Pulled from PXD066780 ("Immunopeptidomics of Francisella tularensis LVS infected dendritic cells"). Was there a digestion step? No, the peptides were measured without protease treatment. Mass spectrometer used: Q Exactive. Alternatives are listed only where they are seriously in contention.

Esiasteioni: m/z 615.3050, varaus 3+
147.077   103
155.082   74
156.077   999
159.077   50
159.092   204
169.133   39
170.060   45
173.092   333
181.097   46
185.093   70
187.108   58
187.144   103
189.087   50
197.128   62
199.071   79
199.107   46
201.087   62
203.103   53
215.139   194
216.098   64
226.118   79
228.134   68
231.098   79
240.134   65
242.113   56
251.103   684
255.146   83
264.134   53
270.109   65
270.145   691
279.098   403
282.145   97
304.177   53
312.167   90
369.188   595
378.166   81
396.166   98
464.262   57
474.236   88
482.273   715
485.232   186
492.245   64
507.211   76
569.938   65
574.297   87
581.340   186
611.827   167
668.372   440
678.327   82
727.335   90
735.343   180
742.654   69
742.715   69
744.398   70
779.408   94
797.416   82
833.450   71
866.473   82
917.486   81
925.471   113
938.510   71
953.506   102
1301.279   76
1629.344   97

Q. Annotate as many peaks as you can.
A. 156.077 (y1 +H); 255.146 (y2 +V); 312.167 (y3 +G); 369.188 (y4 +G); 482.273 (y5 +I); 581.340 (y6 +V); 668.372 (y7 +S); 797.416 (y8 +E); 925.471 (y10 +GA); 173.092 (b3^2+ +TDK); 492.245 (b4 +F); 678.327 (b5 +W); 735.343 (b6 +G); 779.408 (y8-H2O); 199.071 (b2-H2O); 474.236 (b4-H2O); 189.087 (a2); 155.082 (int GP); 185.093 (int PS); 187.108 (int SV); 201.087 (int AE); 216.098 (int SGA); 228.134 (int IGG); 242.113 (int GPS); 159.092 (imm W)

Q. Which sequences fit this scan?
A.
#1 TDKFWGPSGAESVIGGVH (confidence 0.99)

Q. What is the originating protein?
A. Glypican-1 (Gpc1, Q9QZF2, Mus musculus), residues 300 to 317.

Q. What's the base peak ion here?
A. That's y1 at m/z 156.077, in other words the last residue (H), charge 1+.

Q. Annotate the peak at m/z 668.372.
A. The signal at m/z 668.372 corresponds to y7, namely the last 7 residues (SVIGGVH), charge 1+.